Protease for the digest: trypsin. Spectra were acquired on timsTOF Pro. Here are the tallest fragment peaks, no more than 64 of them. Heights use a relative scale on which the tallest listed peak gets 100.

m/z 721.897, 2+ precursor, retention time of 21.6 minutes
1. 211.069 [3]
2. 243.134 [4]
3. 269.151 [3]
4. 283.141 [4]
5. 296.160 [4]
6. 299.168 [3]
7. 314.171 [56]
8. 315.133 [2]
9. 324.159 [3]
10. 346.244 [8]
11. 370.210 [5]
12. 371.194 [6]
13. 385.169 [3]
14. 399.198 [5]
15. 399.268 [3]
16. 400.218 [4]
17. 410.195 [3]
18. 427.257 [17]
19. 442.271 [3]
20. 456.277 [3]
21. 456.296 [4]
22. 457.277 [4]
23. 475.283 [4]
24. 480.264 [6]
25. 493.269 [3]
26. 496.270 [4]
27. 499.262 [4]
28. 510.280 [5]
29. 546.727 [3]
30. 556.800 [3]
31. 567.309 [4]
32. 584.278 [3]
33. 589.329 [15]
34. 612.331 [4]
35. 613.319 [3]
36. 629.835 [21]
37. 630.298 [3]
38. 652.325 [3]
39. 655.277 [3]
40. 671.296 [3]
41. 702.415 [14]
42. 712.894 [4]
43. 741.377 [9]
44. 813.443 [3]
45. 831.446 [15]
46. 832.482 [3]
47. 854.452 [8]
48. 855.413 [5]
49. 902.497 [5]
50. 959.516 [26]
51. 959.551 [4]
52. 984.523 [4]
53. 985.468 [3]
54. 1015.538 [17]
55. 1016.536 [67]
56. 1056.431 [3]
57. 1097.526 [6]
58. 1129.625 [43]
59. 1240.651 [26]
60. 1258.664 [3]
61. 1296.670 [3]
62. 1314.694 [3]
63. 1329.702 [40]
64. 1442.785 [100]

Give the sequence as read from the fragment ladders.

The precursor, m/z 721.897 with charge state 2+, has neutral mass 1441.779 Da.

y series (read from the C-terminus; start 19.018, water plus a proton):
y? 346.244: +327.226 = a gap, left open
y? 475.283: +129.039 = E
y? 589.329: +114.046 = N
y? 702.415: +113.086 = L/I
y? 831.446: +129.031 = E
y? 902.497: +71.051 = A
y? 959.516: +57.019 = G
y? 1016.536: +57.020 = G
y? 1129.625: +113.089 = L/I
y? 1258.664: +129.039 = E
y? 1329.702: +71.038 = A
Subtract the last y ion from the whole peptide (MH+): 113.08 = L/I

b ladder, read from the N-terminal end, beginning with a proton (1.007):
b? 314.171: +313.164 = a gap, left open
b? 427.257: +113.086 = L/I
b? 612.331: +185.074 = a gap consistent with A + N, or G + Q
b? 741.377: +129.046 = E
b? 854.452: +113.075 = L/I
b? 1296.670: +442.218 = a gap, left open
Beyond the last b ion, up to the whole peptide (MH+, less water): 128.11 = K

Given the precursor mass, the b ion at 1296.670 and the y ion at 346.244 break bonds that are 199.12 apart: a gap consistent with A + K

Together the steps give LAELGGAELNE<199.12>K, with each open stretch written as its mass. L = Leu or Ile.

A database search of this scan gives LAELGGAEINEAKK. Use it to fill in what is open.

The gap of 199.12 is AK, calculated 199.132.
Calculated mass 1441.778 Da; observed 1441.779 Da.

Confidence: firm, 99%
Interpreted peaks:
243.134 → internal-EL
296.160 → b3-H2O
299.168 → internal-LGGA
314.171 → b3
346.244 → y3
371.194 → internal-AELG
427.257 → b4
457.277 → y4-H2O
475.283 → y4
480.264 → y9++
556.800 → y11-NH3++
589.329 → y5
612.331 → b7
629.835 → y12++
702.415 → y6
712.894 → precursor-H2O++
741.377 → b8
813.443 → y7-H2O
831.446 → y7
854.452 → b9
902.497 → y8
959.516 → y9
1016.536 → y10
1129.625 → y11
1240.651 → y12-H2O
1258.664 → y12
1296.670 → b13
1329.702 → y13
1442.785 → precursor